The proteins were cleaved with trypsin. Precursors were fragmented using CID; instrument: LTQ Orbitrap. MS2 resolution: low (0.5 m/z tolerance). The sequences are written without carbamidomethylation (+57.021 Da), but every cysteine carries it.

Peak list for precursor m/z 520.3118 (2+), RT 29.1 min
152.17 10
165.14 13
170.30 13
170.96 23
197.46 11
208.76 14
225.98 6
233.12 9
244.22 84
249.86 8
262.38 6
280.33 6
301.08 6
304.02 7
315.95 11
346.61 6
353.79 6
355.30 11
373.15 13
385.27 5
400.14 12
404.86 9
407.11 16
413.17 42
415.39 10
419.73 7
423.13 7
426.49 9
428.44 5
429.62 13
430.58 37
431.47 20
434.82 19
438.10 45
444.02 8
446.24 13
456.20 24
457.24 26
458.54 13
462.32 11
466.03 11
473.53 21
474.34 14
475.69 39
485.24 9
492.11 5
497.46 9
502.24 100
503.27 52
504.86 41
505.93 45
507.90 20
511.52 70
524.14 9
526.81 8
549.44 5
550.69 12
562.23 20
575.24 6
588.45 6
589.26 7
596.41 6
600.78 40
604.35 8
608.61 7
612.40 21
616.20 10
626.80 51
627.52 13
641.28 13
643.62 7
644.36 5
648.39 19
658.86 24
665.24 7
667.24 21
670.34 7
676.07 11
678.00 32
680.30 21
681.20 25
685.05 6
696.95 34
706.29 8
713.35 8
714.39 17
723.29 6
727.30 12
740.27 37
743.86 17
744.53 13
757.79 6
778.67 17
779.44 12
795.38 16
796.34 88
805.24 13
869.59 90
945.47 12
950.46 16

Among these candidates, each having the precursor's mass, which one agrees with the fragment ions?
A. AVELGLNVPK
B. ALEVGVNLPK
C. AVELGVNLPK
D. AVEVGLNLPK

A, peptide AVELGLNVPK. Count the b and y ions that match: 11 for A, 6 for B, 9 for C and 9 for D.

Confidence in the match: confident, 99%
Assignments:
y2 244.22
y4 457.24
y7 740.27
y8 869.59
b2 170.96
b4 413.17
b8 796.34
y2-H2O 225.98
y7-NH3 723.29
b7-NH3 680.30
a4 385.27
parent-H2O 2+ 511.52